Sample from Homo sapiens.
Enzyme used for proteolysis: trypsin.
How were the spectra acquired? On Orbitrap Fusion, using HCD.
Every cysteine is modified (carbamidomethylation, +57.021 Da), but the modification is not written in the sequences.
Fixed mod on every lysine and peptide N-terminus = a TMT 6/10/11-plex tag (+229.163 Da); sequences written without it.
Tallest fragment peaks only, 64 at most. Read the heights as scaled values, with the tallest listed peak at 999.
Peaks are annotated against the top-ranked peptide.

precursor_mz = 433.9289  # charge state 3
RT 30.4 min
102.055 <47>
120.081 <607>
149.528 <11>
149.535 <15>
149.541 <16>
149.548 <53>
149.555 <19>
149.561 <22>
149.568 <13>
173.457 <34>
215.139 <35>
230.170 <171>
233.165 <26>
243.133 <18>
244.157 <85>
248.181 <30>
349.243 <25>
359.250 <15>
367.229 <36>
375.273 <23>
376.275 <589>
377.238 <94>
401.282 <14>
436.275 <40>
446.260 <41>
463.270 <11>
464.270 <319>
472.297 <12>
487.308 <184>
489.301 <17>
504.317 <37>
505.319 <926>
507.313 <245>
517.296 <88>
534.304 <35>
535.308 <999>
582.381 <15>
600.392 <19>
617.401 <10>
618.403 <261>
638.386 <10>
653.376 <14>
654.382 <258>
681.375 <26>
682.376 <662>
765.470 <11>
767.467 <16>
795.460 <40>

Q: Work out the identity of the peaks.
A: 376.28 -> y1 +K; 505.32 -> y2 +E; 618.40 -> y3 +L; 765.47 -> y4 +F; 377.24 -> b1 +F; 464.27 -> b2 +S; 535.31 -> b3 +A; 682.38 -> b4 +F; 795.46 -> b5 +L; 359.25 -> y1-NH3; 487.31 -> y2-H2O; 244.16 -> y2-H2O(2+); 600.39 -> y3-H2O; 446.26 -> b2-H2O; 517.30 -> b3-H2O; 349.24 -> a1; 436.28 -> a2; 507.31 -> a3; 654.38 -> a4; 767.47 -> a5; 215.14 -> LE-CO internal; 243.13 -> LE internal; 102.06 -> immonium E; 120.08 -> immonium F; 230.17 -> tag ion

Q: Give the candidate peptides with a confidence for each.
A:
1. FSAFLEK, 99%

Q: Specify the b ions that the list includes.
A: b1, b2, b3, b4 and b5.

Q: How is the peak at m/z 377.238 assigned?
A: That peak, m/z 377.238, is b1: the first residue (F), charge 1+.